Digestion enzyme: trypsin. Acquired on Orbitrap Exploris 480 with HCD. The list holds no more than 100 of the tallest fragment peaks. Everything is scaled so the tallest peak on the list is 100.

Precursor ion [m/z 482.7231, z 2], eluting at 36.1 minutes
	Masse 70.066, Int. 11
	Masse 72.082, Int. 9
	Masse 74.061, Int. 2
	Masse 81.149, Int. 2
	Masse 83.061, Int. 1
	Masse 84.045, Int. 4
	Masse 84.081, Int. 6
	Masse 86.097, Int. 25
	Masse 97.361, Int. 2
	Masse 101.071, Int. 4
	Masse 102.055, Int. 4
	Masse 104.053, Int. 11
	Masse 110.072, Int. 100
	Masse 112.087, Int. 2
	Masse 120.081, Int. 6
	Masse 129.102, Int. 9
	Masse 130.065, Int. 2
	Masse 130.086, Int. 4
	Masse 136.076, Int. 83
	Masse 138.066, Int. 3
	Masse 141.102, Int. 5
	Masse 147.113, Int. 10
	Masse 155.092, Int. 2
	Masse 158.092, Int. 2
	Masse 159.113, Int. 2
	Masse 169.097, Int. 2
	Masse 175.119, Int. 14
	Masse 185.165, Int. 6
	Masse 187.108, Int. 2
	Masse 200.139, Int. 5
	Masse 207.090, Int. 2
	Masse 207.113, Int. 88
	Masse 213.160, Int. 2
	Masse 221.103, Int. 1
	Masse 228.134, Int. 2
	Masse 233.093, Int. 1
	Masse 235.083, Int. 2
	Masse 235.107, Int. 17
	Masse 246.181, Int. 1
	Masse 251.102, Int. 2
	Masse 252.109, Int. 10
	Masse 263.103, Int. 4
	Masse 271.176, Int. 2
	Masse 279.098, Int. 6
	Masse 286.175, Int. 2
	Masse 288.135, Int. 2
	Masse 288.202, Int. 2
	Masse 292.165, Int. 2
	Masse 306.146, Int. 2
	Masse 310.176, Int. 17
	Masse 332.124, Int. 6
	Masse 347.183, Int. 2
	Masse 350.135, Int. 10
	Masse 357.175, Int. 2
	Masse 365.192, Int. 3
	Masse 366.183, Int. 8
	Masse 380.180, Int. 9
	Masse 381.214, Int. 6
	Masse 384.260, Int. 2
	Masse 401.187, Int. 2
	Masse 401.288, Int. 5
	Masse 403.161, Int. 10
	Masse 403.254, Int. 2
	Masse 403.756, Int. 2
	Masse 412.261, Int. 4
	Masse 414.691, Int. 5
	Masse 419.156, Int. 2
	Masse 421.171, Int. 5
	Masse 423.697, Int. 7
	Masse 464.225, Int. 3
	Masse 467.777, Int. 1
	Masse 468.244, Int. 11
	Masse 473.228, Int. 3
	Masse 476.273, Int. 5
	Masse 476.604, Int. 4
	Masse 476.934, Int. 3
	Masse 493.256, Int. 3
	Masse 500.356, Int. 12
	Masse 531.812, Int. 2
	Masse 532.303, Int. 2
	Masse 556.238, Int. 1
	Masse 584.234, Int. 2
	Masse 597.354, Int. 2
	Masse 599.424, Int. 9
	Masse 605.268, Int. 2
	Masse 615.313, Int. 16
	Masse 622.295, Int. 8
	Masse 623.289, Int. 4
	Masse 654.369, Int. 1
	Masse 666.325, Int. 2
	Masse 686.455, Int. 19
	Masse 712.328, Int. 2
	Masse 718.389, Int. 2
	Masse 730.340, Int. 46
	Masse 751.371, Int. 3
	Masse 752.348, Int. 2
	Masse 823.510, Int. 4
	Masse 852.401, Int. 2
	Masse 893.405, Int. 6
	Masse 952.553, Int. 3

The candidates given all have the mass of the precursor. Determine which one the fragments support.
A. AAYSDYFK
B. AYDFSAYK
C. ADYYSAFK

AYDFSAYK, option B. The matched b and y ions number 3 for A, 10 for B and 4 for C.

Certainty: 99%
Labelled peaks: 147.113 is y1; 310.176 is y2; 381.214 is y3; 468.244 is y4; 615.313 is y5; 730.340 is y6; 893.405 is y7; 235.107 is b2; 350.135 is b3; 584.234 is b5; 129.102 is y1-H2O; 130.086 is y1-NH3; 292.165 is y2-H2O; 712.328 is y6-H2O; 332.124 is b3-H2O; 207.113 is a2; 556.238 is a5; 251.102 is internal YD-CO; 263.103 is internal DF; 279.098 is internal YD; 288.135 is internal FSA-H2O; 306.146 is internal FSA; 421.171 is internal DFSA; 84.081 is K-NH3 immonium; 120.081 is F immonium; 136.076 is Y immonium
Another precursor seems to contribute: HNLQEHSVVLIR (3+, m/z 482.27): 175.119 is y1; 252.109 is b2; 288.202 is y2; 365.192 is b3; 401.288 is y3; 500.356 is y4; 599.424 is y5; 622.295 is b5; 686.455 is y6; 823.510 is y7; 952.553 is y8